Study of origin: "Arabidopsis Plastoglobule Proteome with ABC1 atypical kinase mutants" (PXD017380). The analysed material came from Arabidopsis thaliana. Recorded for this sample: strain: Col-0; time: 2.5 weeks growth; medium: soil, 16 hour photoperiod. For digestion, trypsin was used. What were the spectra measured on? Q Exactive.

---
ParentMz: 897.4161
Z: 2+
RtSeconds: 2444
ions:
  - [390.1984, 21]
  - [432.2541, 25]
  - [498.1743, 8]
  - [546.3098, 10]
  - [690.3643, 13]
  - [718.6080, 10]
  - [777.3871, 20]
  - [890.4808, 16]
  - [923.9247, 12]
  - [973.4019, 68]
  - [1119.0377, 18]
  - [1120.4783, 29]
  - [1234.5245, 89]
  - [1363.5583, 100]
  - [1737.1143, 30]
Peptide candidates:
1. LGFIENFSW[Dioxidation]YDAGSR (prob. 35%)
Fragment matches:
y8: 973.4019
y9: 1120.4783
y10: 1234.5245
y11: 1363.5583